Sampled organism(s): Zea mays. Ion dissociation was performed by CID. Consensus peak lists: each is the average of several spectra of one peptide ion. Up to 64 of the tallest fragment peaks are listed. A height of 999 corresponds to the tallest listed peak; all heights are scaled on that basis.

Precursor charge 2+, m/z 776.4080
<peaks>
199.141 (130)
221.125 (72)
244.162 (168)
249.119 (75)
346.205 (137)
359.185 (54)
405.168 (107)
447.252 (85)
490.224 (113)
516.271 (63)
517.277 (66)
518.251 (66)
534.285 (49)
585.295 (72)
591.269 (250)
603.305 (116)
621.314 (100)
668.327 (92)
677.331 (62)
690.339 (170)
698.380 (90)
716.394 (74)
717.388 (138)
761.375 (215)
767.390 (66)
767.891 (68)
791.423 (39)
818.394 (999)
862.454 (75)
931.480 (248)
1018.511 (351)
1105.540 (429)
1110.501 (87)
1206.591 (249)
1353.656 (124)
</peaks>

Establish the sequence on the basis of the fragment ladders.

The precursor, m/z 776.4080 with charge state 2+, has neutral mass 1550.801 Da.

Series: y; read from: C-terminus; start: water plus a proton (19.018):
y2 244.162: +225.144 = tentatively K + P, order unknown
y3 359.185: +115.023 = D
y4 490.224: +131.039 = M
y5 591.269: +101.045 = T
y6 690.339: +99.070 = V
y7 761.375: +71.036 = A
y8 818.394: +57.019 = G
y9 931.480: +113.086 = L/I
y10 1018.511: +87.031 = S
y11 1105.540: +87.029 = S
y12 1206.591: +101.051 = T
y13 1353.656: +147.065 = F
From: last y ion; to: whole peptide (MH+); difference: 198.15 = a mass that would fit V + V

The b series goes from the N-terminus, and its starting value is a proton (1.007):
b2 199.141: +198.134 = a mass that would fit V + V
b3 346.205: +147.064 = F
b4 447.252: +101.047 = T
b5 534.285: +87.033 = S
b6 621.314: +87.029 = S
b8 791.423: +170.109 = tentatively A + V, or G + L/I, order unknown
b9 862.454: +71.031 = A

What the steps support is (198.134 Da)FTSSLGAVTMD(225.144 Da); they leave the rest open. Read L as L or I.

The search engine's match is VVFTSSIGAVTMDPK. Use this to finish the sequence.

198.134 Da is VV, whose residues add up to 198.137.
225.144 Da is PK, whose residues add up to 225.148.
The peptide's calculated mass is 1550.801 Da.

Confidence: very strong, 99%
Annotation: 199.141: b2, 221.125: int. FT-CO, 244.162: y2, 249.119: int. FT, 346.205: b3, 359.185: y3, 447.252: b4, 490.224: y4, 516.271: b5-H2O, 534.285: b5, 591.269: y5, 603.305: b6-H2O, 621.314: b6, 668.327: y13-H2O++, 677.331: y13++, 690.339: y6, 716.394: b7-H2O, 761.375: y7, 767.390: p-H2O++, 767.891: p-NH3++, 791.423: b8, 818.394: y8, 862.454: b9, 931.480: y9, 1018.511: y10, 1105.540: y11, 1206.591: y12, 1353.656: y13